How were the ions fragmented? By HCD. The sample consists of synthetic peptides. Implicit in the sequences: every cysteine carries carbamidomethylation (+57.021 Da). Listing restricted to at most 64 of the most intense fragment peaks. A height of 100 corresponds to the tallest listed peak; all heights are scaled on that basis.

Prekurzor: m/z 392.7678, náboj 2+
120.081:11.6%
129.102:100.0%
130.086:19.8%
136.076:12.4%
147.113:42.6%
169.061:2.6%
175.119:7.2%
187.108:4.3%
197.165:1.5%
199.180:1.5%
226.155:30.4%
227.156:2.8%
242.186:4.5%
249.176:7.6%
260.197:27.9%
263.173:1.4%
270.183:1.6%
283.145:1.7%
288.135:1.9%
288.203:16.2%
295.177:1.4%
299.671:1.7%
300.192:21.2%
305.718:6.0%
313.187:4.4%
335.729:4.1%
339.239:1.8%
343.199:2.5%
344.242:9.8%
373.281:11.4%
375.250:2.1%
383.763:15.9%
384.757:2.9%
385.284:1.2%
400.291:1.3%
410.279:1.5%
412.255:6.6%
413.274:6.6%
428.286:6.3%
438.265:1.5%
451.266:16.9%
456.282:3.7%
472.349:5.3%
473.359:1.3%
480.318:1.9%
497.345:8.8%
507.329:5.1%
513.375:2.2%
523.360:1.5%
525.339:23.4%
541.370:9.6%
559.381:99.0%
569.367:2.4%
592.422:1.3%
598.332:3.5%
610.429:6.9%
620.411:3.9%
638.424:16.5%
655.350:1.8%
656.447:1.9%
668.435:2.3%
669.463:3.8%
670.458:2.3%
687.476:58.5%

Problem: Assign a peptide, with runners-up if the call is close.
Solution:
  PKSVILK (0.99)

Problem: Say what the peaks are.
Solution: y1-H2O 129.10 | y1-NH3 130.09 | y1 147.11 | int(SV) 187.11 | b2 226.16 | b2 isotope 227.16 | y2-H2O 242.19 | y2 260.20 | b5++ 263.17 | b3-H2O 295.18 | int(SVI) 300.19 | b3 313.19 | y6-NH3++ 335.73 | y6++ 344.24 | y3 373.28 | parent-H2O++ 383.76 | b4 412.26 | int(SVIL) 413.27 | int(KSVI) 428.29 | y4 472.35 | a5 497.35 | b5-H2O 507.33 | b5 525.34 | y5-H2O 541.37 | y5 559.38 | a6 610.43 | b6-H2O 620.41 | b6 638.42 | y6-H2O 669.46 | y6 687.48

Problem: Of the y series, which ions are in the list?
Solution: y1, y2, y3, y4, y5 and y6.